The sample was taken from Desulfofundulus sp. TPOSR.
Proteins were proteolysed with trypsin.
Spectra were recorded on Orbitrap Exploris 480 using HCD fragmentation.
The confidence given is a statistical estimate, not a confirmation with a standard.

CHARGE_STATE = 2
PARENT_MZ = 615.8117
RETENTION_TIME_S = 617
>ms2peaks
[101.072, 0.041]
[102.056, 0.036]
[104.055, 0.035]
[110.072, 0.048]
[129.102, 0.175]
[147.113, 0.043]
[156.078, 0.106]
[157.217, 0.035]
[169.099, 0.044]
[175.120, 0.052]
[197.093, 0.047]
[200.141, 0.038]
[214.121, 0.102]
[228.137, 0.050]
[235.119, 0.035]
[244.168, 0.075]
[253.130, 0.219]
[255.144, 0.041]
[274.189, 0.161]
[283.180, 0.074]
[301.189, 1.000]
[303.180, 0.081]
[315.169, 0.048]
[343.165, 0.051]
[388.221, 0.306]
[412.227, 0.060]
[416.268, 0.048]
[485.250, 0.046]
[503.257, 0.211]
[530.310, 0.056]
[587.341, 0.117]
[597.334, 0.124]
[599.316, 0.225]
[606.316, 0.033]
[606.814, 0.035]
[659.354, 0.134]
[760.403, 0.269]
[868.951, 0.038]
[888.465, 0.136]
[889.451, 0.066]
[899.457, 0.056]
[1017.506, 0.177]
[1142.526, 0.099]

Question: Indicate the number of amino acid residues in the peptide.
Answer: A total of 11 residues.

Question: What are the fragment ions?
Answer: 175.120 is y1, 303.180 is y3, 416.268 is y4, 530.310 is y5, 659.354 is y6, 760.403 is y7, 888.465 is y8, 1017.506 is y9, 214.121 is b2, 343.165 is b3, 197.093 is b2-NH3, 315.169 is a3, 606.814 is precursor-H2O++, 101.072 is imm Q, 102.056 is imm E

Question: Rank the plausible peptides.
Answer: VNEQTENIGAR
Chance of being right: 99%

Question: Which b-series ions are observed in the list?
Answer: b2 and b3.

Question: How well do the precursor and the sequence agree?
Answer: Calculated m/z 615.8073 implies an error of +7.2 ppm.

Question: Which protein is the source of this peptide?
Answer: ATP-dependent protease ATPase subunit HslU (hslU, A0A6N7IMP7, Desulfofundulus thermobenzoicus), residues 405 to 415 (other genes whose proteins hold it: 1).

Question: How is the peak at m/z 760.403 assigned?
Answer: Peak m/z 760.403 -> y7: the last 7 residues (TENIGAR), charge 1+.